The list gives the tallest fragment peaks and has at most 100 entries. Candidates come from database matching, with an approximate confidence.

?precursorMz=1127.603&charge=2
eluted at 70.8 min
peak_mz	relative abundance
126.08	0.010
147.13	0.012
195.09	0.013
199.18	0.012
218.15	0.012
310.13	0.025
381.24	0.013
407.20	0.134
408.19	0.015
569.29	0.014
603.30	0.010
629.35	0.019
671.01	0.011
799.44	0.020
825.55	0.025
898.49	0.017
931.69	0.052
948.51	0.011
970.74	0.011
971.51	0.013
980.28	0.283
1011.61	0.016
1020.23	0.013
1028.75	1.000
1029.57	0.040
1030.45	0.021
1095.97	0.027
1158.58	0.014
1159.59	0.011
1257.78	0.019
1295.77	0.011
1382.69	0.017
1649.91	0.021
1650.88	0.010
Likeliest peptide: VVPPPDPVASGNIIVTETSYAK - 99%
Mods: none; Formula: C102H164N24O33; Matched intensity: 74%; Backbone bonds with an ion: 10 of 21; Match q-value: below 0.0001; Neutral mass: 2253.191 Da; Order not fixed by the main ion series: P4-D6, P7-I13, T16-E17, T18-S19
Explained peaks: 147.13: y1; 199.18: b2; 218.15: y2; 381.24: y3; 569.29: y5; 799.44: y7; 825.55: y16^2; 898.49: y8; 980.28: y19^2; 1011.61: y9; 1028.75: y20^2; 1649.91: y16; 1650.88: y16 M+1

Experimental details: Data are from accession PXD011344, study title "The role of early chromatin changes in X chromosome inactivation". The sample originates from Mus musculus. The protein sample was treated with trypsin for digestion. These are HCD spectra acquired on Orbitrap Fusion. Fragment masses are of low resolution, good to about 0.5 m/z.